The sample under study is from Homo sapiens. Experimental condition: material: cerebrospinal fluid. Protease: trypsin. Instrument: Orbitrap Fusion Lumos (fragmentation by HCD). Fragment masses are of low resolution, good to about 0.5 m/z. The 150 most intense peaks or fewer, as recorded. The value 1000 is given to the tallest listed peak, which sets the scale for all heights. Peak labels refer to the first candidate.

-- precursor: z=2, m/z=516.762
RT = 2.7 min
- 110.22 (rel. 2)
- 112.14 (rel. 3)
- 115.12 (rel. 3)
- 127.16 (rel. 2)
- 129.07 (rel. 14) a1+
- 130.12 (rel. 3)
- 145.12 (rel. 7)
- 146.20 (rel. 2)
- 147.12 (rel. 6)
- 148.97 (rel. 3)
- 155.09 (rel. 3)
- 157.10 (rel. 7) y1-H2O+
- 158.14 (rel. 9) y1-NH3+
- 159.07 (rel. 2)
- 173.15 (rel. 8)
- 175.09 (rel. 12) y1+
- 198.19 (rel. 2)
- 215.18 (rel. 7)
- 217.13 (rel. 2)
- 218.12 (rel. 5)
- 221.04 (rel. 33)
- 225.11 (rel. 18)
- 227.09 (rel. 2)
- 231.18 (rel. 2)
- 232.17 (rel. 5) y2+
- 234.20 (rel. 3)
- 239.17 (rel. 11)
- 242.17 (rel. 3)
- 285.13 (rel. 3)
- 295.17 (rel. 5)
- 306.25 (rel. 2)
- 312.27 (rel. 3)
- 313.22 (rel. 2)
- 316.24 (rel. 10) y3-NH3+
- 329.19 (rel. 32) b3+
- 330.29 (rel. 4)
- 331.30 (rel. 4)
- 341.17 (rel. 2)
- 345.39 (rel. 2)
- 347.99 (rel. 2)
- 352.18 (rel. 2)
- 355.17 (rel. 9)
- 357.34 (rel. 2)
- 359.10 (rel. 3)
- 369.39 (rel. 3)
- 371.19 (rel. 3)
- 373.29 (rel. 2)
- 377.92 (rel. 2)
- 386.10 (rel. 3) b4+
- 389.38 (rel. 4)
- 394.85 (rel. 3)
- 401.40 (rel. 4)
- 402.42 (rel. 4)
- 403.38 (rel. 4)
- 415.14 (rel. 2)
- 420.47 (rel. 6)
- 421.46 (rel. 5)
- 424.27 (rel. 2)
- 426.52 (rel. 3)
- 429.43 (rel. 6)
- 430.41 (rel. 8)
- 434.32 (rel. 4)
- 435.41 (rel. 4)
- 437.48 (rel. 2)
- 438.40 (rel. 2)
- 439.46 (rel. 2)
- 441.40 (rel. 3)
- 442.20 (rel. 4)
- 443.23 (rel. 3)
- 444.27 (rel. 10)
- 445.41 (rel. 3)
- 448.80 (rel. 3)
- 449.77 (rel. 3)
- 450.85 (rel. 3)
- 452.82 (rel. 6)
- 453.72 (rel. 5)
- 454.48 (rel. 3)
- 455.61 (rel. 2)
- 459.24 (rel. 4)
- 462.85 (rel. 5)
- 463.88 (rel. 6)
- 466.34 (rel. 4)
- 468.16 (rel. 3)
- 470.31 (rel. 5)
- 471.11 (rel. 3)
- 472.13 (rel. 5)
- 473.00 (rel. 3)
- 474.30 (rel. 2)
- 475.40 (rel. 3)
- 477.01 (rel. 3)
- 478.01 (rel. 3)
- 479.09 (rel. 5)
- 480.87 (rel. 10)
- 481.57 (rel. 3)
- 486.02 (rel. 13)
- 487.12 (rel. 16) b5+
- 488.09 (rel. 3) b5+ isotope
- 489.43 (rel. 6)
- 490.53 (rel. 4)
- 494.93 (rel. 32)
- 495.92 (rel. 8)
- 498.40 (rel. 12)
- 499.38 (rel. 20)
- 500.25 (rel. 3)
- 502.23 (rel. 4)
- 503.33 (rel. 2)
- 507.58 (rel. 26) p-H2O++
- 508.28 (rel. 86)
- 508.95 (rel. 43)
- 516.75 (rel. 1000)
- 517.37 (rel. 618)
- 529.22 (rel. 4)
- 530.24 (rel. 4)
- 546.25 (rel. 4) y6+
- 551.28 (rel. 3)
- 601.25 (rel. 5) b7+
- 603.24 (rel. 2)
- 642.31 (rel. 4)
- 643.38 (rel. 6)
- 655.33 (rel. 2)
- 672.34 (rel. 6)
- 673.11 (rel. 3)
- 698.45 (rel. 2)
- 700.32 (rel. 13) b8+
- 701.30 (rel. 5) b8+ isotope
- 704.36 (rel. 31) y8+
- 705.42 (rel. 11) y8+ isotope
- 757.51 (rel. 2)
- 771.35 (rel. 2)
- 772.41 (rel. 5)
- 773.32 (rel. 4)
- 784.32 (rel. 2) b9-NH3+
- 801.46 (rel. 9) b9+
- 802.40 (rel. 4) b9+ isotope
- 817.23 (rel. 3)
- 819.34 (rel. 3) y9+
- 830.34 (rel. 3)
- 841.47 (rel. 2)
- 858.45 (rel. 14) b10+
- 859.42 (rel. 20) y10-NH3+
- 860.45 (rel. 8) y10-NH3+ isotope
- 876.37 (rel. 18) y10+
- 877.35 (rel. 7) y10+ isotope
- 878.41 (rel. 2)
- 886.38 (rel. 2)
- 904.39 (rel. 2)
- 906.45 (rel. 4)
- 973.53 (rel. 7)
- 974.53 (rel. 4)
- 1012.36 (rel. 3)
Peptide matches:
- RGDGTGGVTGR (99%)
Modified residues: none
Elemental formula: C39H69N17O16
Calculated mass: 1031.5108 Da
Intensity explained: 11%
Cleavages seen: 9 of 10
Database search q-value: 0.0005
From protein: Pregnancy-specific beta-1-glycoprotein 7 (PSG7, Q13046)
Species: Homo sapiens
Order not fixed by the main ion series: none